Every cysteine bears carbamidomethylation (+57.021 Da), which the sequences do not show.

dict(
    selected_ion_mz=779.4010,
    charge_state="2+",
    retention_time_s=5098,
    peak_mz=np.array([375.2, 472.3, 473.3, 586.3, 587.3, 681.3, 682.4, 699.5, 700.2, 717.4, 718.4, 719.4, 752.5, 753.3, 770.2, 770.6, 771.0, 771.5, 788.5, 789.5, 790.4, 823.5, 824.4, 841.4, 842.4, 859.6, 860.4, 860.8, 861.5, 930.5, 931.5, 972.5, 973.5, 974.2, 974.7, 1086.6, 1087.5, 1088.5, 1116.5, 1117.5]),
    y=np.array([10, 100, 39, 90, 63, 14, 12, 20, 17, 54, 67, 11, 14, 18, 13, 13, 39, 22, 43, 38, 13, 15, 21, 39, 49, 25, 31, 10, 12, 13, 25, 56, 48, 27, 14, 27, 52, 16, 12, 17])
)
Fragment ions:
- 375.2: y3 +SLR
- 472.3: y4 +P
- 586.3: y5 +N
- 717.4: y6 +M
- 788.5: y7 +A
- 859.6: y8 +A
- 930.5: y9 +A
- 1116.5: y11 +DA
- 699.5: b8
- 841.4: b10 +AA
- 972.5: b11 +M
- 1086.6: b12 +N
- 681.3: b8-H2O
- 752.5: b9-H2O
- 823.5: b10-H2O
- 473.3: y4 isotope
ID: SLAAVDAAAAMNPSLR
Chance of being right: 0.99
Not ruled out: n/a
Modifications: none
Chemical formula: C65H112N20O22S
Theoretical neutral mass: 1556.7981 Da
Bond coverage: 8 of 15
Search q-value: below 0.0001
Organism: Prymnesium parvum
Order not fixed by the main ion series: S1-V5, D6-A7, S14-R16

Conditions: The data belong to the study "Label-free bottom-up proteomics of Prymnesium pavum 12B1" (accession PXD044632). The biological source of the sample is Prymnesium parvum. Recorded for this sample: strain: 12B1; material: lyophilized cell pellet; extract: tryptic peptides (urea/SDS lysate). Proteolytic enzyme: trypsin. Instrument used: Orbitrap Fusion. Fragmentation used: CID. Fragment tolerance: 0.5 m/z.